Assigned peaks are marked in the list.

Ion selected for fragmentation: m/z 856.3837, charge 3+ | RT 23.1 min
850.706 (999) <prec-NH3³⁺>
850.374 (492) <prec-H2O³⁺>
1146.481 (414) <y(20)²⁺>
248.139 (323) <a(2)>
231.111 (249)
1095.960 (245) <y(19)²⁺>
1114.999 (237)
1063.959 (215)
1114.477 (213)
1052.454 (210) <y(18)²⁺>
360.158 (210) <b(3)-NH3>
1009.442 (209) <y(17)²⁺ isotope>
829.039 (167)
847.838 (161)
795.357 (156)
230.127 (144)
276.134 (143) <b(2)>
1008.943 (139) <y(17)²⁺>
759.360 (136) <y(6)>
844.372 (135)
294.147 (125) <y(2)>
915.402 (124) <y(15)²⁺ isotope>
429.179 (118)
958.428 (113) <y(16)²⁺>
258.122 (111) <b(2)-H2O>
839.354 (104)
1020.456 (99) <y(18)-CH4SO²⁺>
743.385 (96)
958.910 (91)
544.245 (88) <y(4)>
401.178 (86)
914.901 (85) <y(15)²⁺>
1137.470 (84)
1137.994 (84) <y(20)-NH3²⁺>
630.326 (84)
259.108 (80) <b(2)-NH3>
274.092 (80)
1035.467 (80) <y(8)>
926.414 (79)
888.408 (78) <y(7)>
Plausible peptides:
1. QFTSSTSYNRGDSTFESKSYKM(ox): 0.90
Modifications: oxidation on M22
Molecular formula: C109H163N29O41S
Calculated mass: 2566.1282 Da
Error: +0.4 ppm
Bond coverage: 11 of 21
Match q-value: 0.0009
Protein's organism: Homo sapiens
Neutral mass: 2566.129 Da

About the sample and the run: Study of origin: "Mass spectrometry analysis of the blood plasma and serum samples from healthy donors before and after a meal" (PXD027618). The sample was prepared from Homo sapiens. Sample conditions: material: blood serum; clinical group: healthy; extract: endogenous peptides (below 10 kDa ultrafiltrate, C18 desalted). These peptides were analyzed without prior protease digestion. Run on Q Exactive HF.